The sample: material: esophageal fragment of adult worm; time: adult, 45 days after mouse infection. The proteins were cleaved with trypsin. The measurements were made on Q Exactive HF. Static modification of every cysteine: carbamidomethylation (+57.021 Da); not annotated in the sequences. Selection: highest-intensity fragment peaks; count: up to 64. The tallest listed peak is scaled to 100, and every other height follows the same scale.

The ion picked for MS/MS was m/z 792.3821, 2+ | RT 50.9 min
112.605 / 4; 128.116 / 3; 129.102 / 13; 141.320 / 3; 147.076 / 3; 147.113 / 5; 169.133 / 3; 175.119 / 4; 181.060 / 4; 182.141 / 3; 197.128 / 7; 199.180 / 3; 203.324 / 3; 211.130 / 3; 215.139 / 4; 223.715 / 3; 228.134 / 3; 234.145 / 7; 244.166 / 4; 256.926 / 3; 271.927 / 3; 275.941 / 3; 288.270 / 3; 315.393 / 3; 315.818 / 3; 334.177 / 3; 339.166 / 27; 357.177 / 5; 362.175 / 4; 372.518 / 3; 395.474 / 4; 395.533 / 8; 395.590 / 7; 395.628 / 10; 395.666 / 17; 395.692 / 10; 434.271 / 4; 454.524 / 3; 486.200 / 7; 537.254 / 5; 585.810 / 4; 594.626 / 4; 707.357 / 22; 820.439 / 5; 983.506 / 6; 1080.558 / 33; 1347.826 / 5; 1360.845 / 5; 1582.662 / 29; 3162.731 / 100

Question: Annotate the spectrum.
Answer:
y1 +K: 147.113
y2 +S: 234.145
y5 +TSD: 537.254
y7 +GL: 707.357
y8 +L: 820.439
y9 +Y: 983.506
y10 +P: 1080.558
b3 +ELN: 357.177
y1-H2O: 129.102
b3-H2O: 339.166
b4-H2O: 486.200
a2: 215.139
YLG internal: 334.177

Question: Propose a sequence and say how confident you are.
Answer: ELNM(+15.99)PYLGLTSDSK
Confidence: confident

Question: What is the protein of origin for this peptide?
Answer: VPS13C protein, putative (A0A5K4EB16), residues 1933 to 1946 (other genes whose proteins hold it: 2).

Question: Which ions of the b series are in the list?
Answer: b3.

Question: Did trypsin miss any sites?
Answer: There are none.

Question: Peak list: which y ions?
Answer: y1, y2, y5, y7, y8, y9 and y10.